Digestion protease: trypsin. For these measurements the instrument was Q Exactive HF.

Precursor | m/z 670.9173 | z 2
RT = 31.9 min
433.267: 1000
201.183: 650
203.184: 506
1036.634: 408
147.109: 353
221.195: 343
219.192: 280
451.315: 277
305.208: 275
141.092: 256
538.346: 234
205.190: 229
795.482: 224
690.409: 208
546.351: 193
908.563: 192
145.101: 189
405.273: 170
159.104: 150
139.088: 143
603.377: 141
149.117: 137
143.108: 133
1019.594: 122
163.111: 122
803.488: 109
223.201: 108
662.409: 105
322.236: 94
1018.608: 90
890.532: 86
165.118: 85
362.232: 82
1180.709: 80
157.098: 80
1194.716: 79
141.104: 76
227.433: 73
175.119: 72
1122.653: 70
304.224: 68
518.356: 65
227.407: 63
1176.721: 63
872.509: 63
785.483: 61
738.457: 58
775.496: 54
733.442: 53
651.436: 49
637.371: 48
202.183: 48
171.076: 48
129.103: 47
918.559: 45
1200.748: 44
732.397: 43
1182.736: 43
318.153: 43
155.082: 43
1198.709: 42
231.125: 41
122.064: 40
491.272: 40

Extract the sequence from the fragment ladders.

The 2+ precursor at m/z 670.9173 corresponds to a neutral mass of 1339.820 Da.

y ladder (C-terminus first), start = water + proton (19.018):
y1 451.315: +432.297 = K(+304.21)
y2 538.346: +87.031 = S
y3 651.436: +113.090 = L/I
y4 738.457: +87.021 = S
y5 795.482: +57.025 = G
y6 908.563: +113.081 = L/I
Delta (MH+ - last y): 432.26 = Q with the terminal +304.21

Stepping through the b ions from the N-terminus, beginning from a proton (1.007):
b1 433.267: +432.260 = Q with the terminal +304.21
b2 546.351: +113.084 = L/I
b3 603.377: +57.026 = G
b4 690.409: +87.032 = S
b5 803.488: +113.079 = L/I
b6 890.532: +87.044 = S
The last b ion falls 432.28 short of MH+ minus water, which corresponds to K(+304.21)

[+304.2054]-QLGSLSK[+304.2054] matches; calculated mass 1339.828 Da. The mass differences alone cannot distinguish L from I.

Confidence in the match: secure, 99%
Peak annotations: 305.21 tag ion, 405.27 a1, 433.27 b1, 451.32 y1, 518.36 a2, 538.35 y2, 546.35 b2, 603.38 b3, 651.44 y3, 662.41 prec-NH3²⁺, 690.41 b4, 738.46 y4, 775.50 a5, 785.48 b5-H2O, 795.48 y5, 803.49 b5, 872.51 b6-H2O, 890.53 b6, 908.56 y6